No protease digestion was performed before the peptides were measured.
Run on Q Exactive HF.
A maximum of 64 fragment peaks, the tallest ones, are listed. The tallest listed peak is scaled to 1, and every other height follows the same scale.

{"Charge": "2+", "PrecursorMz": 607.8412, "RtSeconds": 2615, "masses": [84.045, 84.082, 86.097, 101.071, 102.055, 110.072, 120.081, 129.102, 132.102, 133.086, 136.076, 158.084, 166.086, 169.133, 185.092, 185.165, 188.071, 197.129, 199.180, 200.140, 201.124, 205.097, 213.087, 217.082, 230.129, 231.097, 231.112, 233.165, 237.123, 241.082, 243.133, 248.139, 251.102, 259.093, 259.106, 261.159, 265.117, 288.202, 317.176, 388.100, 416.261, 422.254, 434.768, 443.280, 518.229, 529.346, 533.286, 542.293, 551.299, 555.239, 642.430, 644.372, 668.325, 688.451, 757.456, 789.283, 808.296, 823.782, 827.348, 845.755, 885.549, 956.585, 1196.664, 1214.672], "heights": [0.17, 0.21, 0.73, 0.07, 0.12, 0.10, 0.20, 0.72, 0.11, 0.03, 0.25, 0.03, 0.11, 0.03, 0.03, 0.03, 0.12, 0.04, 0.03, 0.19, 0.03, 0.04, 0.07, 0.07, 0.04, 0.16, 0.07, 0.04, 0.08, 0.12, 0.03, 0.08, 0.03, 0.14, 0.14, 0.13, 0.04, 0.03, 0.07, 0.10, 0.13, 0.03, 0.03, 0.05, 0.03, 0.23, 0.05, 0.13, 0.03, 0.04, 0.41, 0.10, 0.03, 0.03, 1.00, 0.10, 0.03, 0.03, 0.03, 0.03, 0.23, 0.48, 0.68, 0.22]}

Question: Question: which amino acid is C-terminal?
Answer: Leucine or isoleucine, symbol L/I.

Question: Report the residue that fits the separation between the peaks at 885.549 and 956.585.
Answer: The gap comes to 71.036. The residue that fits is alanine (A), residue mass 71.037.

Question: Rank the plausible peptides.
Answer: EEAKDLIQRL, 99%

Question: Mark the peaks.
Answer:
- imm. E-H2O, 84.05
- imm. K-NH3, 84.08
- imm. L/I, 86.10
- imm. Q, 101.07
- a1+, 102.06
- y1+, 132.10
- int(AK), 200.14
- a2+, 231.10
- b2-H2O+, 241.08
- b2+, 259.09
- y2+, 288.20
- y3+, 416.26
- y7-NH3++, 434.77
- y7++, 443.28
- y4+, 529.35
- b9-H2O++, 533.29
- b9++, 542.29
- b5-H2O+, 555.24
- y5+, 642.43
- b6-H2O+, 668.33
- y6+, 757.46
- y7+, 885.55
- y8+, 956.59
- precursor+, 1214.67

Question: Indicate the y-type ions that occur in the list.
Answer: y1, y2, y3, y4, y5, y6, y7 and y8.